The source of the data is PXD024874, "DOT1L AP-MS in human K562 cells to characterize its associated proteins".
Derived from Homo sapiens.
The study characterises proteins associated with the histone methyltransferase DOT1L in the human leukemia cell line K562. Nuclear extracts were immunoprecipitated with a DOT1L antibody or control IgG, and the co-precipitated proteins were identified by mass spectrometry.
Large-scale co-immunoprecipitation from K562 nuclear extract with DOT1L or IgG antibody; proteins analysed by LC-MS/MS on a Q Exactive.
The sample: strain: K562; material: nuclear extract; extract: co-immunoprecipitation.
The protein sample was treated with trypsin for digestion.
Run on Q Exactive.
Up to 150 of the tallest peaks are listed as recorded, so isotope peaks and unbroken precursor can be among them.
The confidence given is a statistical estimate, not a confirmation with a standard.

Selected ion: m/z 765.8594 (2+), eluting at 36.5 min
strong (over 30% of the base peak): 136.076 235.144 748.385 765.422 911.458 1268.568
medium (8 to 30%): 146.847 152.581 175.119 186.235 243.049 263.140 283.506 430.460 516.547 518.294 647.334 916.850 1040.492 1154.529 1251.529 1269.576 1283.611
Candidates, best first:
- YVNNEYTETELR (99%)
Molecular formula: C66H99N17O25
Calculated mass: 1529.6998 Da
Precursor mass error: +2.9 ppm
Matched intensity: 76%
Source protein: Histone chaperone ASF1A (ASF1A, Q9Y294)
Taxon: Homo sapiens
Neutral mass: 1529.704 Da
Stretches of unproven order: Y1-V2, T9-L11
Annotated peaks:
  136.076 imm Y
  175.119 y1
  235.144 a2
  263.140 b2
  518.294 y4
  647.334 y5
  748.385 y6
  911.458 y7
  1040.492 y8
  1154.529 y9
  1251.529 y10-17
  1268.568 y10
  1269.576 y10 13C